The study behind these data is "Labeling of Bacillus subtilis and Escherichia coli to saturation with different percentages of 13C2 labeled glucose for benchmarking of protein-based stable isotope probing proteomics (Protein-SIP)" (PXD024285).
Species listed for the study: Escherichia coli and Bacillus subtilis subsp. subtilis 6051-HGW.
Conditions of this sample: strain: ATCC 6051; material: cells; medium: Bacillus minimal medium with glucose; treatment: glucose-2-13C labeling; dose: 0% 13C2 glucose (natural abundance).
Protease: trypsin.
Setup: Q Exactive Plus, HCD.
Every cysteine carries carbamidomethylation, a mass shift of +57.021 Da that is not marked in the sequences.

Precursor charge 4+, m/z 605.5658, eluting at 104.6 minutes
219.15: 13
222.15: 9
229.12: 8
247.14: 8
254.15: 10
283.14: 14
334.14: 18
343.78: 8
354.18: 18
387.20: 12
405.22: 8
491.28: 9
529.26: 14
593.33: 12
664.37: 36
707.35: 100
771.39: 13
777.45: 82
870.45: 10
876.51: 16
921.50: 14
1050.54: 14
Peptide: AKDDVIEVEGTIVETLPNAMFK
P(correct): 90%
Next best: n/a
Mods: none
Formula: C107H175N25O36S
Monoisotopic mass: 2418.2352 Da
Intensity explained: 46%
Source protein: Translation initiation factor IF-1 (infA, P20458)
Observed mass: 2418.234 Da
Fragment annotation:
- int EV, 229.12
- int PNA, 283.14
- y6^2, 354.18
- b5, 529.26
- y6, 707.35
- b7, 771.39
- b8, 870.45
- y8, 921.50
- y9, 1050.54
Likely also present: ADFVIALFGEK (2+), giving b3 334.14, y5 593.33, y6 664.37, y7 777.45